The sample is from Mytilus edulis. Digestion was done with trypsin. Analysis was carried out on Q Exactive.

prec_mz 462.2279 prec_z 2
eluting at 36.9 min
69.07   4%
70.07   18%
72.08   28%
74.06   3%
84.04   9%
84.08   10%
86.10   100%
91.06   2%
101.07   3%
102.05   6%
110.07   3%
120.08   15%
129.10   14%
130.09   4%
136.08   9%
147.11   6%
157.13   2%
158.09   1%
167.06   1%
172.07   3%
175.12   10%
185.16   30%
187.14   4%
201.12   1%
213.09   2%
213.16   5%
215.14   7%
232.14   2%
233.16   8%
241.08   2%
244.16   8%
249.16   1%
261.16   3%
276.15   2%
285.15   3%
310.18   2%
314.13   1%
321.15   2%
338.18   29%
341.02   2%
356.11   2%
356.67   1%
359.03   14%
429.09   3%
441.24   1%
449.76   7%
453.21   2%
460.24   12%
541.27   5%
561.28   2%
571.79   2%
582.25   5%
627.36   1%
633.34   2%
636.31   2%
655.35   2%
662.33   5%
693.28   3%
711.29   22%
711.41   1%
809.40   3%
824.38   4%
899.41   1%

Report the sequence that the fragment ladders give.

With a charge of 2+, the precursor at m/z 462.2279 amounts to 922.441 Da as a neutral molecule.

y series read C-terminus first; origin at water plus a proton (19.018):
y1 175.12: +156.10 = R
y2 338.18: +163.06 = Y
y3 453.21: +115.03 = D
y4 582.25: +129.04 = E
y5 711.29: +129.04 = E
y6 824.38: +113.09 = L/I
Subtracting the last y ion from MH+: 99.07 = V

Spectrum assigned to VIEEDYR (calc. 922.440 Da). These steps cannot tell L from I.

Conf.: 0.99
Peak labels: immonium V at 72.08, immonium E-H2O at 84.04, immonium L/I at 86.10, immonium E at 102.05, immonium Y at 136.08, y1-NH3 at 158.09, y1 at 175.12, a2 at 185.16, b2 at 213.16, y2-NH3 at 321.15, y2 at 338.18, y3 at 453.21, y4 at 582.25, y5-H2O at 693.28, y5 at 711.29, y6 at 824.38